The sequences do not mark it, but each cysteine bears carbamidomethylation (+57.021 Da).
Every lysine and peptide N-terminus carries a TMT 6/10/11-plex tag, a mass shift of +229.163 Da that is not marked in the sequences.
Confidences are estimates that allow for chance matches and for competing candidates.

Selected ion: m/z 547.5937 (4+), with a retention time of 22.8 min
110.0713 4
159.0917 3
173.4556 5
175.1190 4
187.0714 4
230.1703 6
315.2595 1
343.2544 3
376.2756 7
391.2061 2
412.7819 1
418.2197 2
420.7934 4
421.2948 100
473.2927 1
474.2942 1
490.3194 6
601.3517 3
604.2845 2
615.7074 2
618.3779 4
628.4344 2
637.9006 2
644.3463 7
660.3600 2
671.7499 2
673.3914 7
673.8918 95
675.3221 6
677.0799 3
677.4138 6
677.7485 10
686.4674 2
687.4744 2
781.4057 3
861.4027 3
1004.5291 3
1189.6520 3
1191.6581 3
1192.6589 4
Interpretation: IMGETLKDPVIKR (90%)
Chemical formula: C90[13C]12H178N21[15N]3O25S
Calculated monoisotopic mass: 2186.3429 Da
Bond coverage: 5 of 12
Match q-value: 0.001
Precursor neutral mass: 2186.346 Da
Order not fixed by the main ion series: G3-E4, T5-D8, P9-K12
Peak identities:
110.0713 4 unknown
159.0917 3 unknown
173.4556 5 unknown
175.1190 4 y(1)
187.0714 4 internal GE
230.1703 6 cleaved tag
315.2595 1 a(1)
343.2544 3 b(1)
376.2756 7 unknown
391.2061 2 unknown
412.7819 1 y(5)-NH3(2+)
418.2197 2 unknown
420.7934 4 unknown
421.2948 100 y(5)(2+)
473.2927 1 internal KD
474.2942 1 b(2)
490.3194 6 unknown
601.3517 3 unknown
604.2845 2 unknown
615.7074 2 y(12)(3+)
618.3779 4 unknown
628.4344 2 y(3)-NH3
637.9006 2 unknown
644.3463 7 unknown
660.3600 2 b(4)
671.7499 2 b(12)(3+)
673.3914 7 unknown
673.8918 95 b(8)(2+)
675.3221 6 unknown
677.0799 3 unknown
677.4138 6 unknown
677.7485 10 unknown
686.4674 2 unknown
687.4744 2 unknown
781.4057 3 unknown
861.4027 3 unknown
1004.5291 3 unknown
1189.6520 3 unknown
1191.6581 3 unknown
1192.6589 4 unknown

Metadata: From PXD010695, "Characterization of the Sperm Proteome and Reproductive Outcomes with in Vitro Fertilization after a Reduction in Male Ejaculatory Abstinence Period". Organism: Homo sapiens. Conditions of this sample: material: sperm from semen; clinical group: normal. Peptides were produced with trypsin as the protease. Spectra were recorded on Orbitrap Fusion using HCD fragmentation.